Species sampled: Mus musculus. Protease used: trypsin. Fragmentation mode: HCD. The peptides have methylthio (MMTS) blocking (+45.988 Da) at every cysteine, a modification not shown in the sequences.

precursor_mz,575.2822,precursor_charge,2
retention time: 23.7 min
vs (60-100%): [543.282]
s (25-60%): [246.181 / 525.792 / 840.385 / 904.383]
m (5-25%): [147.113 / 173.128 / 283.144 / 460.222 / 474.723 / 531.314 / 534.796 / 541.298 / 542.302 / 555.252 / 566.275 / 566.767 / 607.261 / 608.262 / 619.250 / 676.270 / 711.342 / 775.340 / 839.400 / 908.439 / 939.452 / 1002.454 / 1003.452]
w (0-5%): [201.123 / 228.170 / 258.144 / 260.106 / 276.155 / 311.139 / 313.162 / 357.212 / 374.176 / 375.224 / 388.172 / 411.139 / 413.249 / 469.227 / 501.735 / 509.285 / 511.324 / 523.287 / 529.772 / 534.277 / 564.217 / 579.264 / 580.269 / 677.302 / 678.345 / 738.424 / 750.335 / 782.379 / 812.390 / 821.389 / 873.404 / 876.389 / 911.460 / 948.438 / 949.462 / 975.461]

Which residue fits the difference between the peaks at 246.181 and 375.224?
The gap amounts to 129.043; the matching residue is glutamate (E) at residue mass 129.043.

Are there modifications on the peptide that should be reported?
Yes, report oxidation on M2.

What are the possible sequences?
* RM[+15.9949]EADGVEVK (confidence 0.99)

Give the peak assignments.
147.113 [y(1)]; 246.181 [y(2)]; 375.224 [y(3)]; 531.314 [y(5)]; 619.250 [b(5)]; 676.270 [b(6)]; 775.340 [b(7)]; 388.172 [b(7)^2]; 904.383 [b(8)]; 1003.452 [b(9)]; 228.170 [y(2)-18]; 357.212 [y(3)-18]; 555.252 [b(5)-64]; 711.342 [b(7)-64]; 840.385 [b(8)-64]; 939.452 [b(9)-64]; 876.389 [a(8)]; 975.461 [a(9)]; 543.282 [prec-64^2]; 566.275 [prec-18^2]; 566.767 [prec-17^2]

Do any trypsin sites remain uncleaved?
1, C-terminal to R1.